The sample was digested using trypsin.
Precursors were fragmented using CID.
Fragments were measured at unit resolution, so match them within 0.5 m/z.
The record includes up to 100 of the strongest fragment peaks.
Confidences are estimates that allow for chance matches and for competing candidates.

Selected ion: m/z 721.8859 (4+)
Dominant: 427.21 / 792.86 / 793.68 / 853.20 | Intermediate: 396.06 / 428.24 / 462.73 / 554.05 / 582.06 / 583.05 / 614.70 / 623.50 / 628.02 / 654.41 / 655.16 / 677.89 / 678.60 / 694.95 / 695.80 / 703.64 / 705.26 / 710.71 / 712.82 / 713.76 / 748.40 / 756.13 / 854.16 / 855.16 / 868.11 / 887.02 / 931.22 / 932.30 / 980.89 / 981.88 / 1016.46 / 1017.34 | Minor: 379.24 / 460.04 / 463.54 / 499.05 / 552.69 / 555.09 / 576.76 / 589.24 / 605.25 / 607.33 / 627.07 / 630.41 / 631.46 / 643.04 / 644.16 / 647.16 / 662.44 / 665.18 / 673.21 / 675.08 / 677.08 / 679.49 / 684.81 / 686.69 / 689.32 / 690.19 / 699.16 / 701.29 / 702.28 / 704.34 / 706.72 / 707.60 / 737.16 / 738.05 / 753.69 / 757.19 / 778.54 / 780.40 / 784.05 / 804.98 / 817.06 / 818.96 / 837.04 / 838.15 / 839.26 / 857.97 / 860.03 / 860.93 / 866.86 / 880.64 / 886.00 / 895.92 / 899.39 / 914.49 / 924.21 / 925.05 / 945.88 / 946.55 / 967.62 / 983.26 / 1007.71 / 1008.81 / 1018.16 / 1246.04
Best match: AAVAWEPNKPLVIEDVEVAPPQAGEVR 0.99
Mods: none | Intensity explained: 22% | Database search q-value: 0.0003 | Precursor neutral mass: 2883.514 Da | Order not fixed by the main ion series: A1-K9, P10-I13, E14-V18, P20-R27
Explained peaks:
427.21  y8++
853.20  y8
1016.46  b19++
854.16  y8 13C
980.89  b18++
748.40  y14++
462.73  y9++
967.62  b9